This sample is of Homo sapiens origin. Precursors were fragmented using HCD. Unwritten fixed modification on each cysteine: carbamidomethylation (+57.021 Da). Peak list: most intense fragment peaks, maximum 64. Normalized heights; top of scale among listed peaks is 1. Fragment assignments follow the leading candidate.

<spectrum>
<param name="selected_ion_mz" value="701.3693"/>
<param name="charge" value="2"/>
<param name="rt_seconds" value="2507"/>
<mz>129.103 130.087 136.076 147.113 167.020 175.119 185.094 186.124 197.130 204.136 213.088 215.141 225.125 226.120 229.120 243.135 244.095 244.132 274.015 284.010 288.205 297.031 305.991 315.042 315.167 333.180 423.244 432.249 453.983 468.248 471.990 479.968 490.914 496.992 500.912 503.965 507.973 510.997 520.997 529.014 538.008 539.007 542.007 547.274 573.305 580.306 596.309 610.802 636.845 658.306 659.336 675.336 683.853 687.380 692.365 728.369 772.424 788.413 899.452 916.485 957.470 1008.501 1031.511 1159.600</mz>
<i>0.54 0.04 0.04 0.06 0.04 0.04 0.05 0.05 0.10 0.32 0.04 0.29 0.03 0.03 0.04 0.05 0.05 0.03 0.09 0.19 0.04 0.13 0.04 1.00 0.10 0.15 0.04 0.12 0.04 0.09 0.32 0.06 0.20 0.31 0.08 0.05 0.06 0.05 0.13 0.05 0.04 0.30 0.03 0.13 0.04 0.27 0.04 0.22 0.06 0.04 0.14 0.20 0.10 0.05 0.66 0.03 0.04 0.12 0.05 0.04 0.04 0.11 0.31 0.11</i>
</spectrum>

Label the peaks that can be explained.
* 147.11 = y1 +K
* 204.14 = y2 +G
* 333.18 = y3 +E
* 432.25 = y4 +V
* 547.27 = y5 +D
* 675.34 = y6 +Q
* 788.41 = y7 +I
* 916.49 = y8 +Q
* 1031.51 = y9 +D
* 1159.60 = y10 +K
* 580.31 = y10++
* 636.85 = y11++ +L
* 243.14 = b2 +EL
* 129.10 = y1-H2O
* 130.09 = y1-NH3
* 186.12 = y2-H2O
* 315.17 = y3-H2O
* 658.31 = y6-NH3
* 899.45 = y8-NH3
* 225.13 = b2-H2O
* 468.25 = b4-H2O
* 596.31 = b5-H2O
* 215.14 = a2
* 692.37 = precursor-H2O++

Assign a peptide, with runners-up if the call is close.
ELKDQIQDVEGK
Certainty: 99%
Other candidates: none

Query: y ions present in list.
y1, y2, y3, y4, y5, y6, y7, y8, y9, y10 and y11.

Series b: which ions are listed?
b2.

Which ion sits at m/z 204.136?
m/z 204.136: y2, the last 2 residues (GK), charge 1+.